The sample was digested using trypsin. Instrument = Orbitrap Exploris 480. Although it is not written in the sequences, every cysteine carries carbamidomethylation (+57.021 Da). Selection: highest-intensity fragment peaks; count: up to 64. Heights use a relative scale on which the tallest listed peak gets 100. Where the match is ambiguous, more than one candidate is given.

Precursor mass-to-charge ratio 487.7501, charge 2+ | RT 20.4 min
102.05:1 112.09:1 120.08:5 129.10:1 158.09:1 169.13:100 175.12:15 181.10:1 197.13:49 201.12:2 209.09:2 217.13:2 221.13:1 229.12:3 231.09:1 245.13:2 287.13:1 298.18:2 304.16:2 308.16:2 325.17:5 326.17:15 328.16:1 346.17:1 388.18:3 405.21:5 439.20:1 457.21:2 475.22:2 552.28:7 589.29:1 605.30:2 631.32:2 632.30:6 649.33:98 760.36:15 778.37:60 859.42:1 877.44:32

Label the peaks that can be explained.
169.13 [a2], 649.33 [y5], 778.37 [y6], 197.13 [b2], 877.44 [y7], 326.17 [b3], 175.12 [y1], 760.36 [y6-H2O], 552.28 [y4], 632.30 [y5-NH3], 405.21 [y3], 325.17 [y5++], 120.08 [imm(F)], 388.18 [y3-NH3], 229.12 [internal VE], 304.16 [y2], 217.13 [internal PF-CO], 245.13 [internal PF], 201.12 [internal VE-CO], 631.32 [y5-H2O], 298.18 [a3], 308.16 [b3-H2O], 475.22 [internal EPFT], 346.17 [internal PFT], 158.09 [y1-NH3], 102.05 [imm(E)], 859.42 [y7-H2O], 287.13 [y2-NH3], 328.16 [internal PFT-H2O], 112.09 [imm(R-NH3)]

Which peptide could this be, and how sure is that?
PVEPFTER
Match confidence: 0.99

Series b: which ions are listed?
b2 and b3.

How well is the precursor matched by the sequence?
Expected m/z 487.7507; deviation -1.3 ppm.

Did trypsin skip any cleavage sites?
Count: 0.